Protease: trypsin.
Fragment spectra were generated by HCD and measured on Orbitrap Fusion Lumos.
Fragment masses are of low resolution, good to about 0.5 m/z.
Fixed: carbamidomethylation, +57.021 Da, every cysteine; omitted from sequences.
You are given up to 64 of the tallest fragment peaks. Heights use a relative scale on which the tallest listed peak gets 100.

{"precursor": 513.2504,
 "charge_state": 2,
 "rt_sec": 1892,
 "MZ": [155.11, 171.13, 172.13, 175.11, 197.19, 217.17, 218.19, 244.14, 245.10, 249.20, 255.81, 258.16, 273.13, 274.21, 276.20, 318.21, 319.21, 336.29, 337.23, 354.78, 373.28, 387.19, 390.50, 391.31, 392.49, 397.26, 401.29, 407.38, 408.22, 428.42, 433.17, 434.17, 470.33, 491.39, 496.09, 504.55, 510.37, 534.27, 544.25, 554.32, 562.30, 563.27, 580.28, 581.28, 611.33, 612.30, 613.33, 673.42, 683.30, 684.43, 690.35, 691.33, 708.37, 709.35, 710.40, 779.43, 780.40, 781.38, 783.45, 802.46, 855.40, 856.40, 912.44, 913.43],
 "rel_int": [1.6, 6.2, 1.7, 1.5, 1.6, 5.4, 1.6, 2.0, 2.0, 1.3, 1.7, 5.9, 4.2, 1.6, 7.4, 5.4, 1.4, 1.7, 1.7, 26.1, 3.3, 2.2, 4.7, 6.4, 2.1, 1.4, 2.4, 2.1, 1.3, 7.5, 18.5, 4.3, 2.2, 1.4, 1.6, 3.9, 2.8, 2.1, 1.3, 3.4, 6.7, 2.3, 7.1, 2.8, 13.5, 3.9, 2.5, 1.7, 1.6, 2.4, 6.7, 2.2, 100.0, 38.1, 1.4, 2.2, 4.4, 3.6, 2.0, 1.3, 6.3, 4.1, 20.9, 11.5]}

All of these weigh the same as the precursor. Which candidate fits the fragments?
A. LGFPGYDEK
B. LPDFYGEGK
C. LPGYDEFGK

Option A: LGFPGYDEK.

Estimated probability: 0.99
Ions assigned: 171.13 [b2] | 258.16 [y2-H2O] | 276.20 [y2] | 318.21 [b3] | 354.78 [y6++] | 373.28 [y3-H2O] | 391.31 [y3] | 392.49 [y3 13C] | 554.32 [y4] | 611.33 [y5] | 612.30 [y5 13C] | 690.35 [y6-H2O] | 708.37 [y6] | 709.35 [y6 13C] | 855.40 [y7] | 856.40 [y7 13C] | 912.44 [y8] | 913.43 [y8 13C]